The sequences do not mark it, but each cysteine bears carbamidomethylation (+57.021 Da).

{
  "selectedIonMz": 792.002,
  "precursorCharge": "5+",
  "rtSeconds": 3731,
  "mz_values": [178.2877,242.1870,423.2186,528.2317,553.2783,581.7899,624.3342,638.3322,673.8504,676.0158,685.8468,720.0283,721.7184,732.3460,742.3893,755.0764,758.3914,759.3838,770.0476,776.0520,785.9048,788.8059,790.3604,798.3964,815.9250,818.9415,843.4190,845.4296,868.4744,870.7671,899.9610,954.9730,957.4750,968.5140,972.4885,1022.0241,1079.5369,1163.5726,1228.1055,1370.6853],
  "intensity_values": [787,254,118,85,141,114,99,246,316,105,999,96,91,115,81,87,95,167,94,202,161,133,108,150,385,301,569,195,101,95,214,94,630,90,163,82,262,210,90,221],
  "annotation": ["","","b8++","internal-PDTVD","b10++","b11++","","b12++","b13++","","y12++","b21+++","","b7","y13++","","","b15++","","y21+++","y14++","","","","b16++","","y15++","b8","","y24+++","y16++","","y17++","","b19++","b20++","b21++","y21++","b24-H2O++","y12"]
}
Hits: {"GHHTDIAIIM(ox)GLAGNLPDTVDIDSIPSFIQDVNTHGR": "90%"}
Molecular formula: C171H271N49O57S | Matched intensity: 70% | Backbone bonds with an ion: 15 of 36 | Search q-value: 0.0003 | Source protein: L-serine dehydratase 2 (sdaB, P30744) | Protein positions: 59-95 | Organism: Escherichia coli | Order not fixed by the main ion series: G1-A7, I9-M10, G14-N15, P17-T19, P26-R37

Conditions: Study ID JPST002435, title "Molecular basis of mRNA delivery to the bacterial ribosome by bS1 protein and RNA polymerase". The biological material was derived from Escherichia coli. Sample details: fraction: peptide SEC fraction 5. Protease for the digest: trypsin. The spectra come from Orbitrap Fusion Lumos, and fragmentation was by HCD.